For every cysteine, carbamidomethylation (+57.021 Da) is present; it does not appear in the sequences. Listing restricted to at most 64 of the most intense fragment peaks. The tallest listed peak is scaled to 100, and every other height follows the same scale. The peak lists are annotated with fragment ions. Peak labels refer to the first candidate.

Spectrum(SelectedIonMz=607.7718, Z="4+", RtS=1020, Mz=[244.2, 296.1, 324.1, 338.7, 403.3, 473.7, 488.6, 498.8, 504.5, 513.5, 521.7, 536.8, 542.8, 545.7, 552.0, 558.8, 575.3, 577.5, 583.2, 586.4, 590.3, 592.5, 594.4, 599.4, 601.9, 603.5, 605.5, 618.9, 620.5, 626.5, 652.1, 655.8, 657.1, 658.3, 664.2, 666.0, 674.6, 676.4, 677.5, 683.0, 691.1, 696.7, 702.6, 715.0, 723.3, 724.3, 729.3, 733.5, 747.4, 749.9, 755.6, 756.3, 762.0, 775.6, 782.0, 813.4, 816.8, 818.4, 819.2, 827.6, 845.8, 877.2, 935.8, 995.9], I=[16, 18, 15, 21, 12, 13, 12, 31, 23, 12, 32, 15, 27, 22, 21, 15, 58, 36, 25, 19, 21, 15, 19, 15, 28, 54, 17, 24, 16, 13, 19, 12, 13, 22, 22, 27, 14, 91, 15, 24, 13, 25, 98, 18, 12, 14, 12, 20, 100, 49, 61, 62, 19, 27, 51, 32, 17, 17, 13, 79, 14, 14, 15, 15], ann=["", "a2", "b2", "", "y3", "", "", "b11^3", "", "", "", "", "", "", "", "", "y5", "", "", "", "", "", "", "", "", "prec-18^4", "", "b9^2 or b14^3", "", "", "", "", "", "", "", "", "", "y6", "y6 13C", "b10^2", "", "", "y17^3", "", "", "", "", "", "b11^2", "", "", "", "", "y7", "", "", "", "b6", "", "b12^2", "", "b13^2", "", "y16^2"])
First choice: YCDLEHRDFQECVTGDKQK
Confidence: near certain
Mods: only the fixed ones
Calculated mass: 2427.0583 Da
Mass error: -0.1 ppm
Explained intensity: 40%
Cleavages seen: 9 of 18
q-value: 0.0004
Organism: Caenorhabditis elegans
Neutral mass: 2427.058 Da

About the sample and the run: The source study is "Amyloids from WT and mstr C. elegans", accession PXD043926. Sample source (organism): Caenorhabditis elegans. Recorded for this sample: strain: N2; genotype: wild type; material: whole worms; time: young adult; extract: amyloid enrichment (water-recovered, NaCl-precipitated insoluble fraction). The proteins were cleaved with trypsin. Spectra from Orbitrap Fusion Lumos, fragmentation method HCD. Low-resolution MS/MS; allow 0.5 m/z on fragment masses.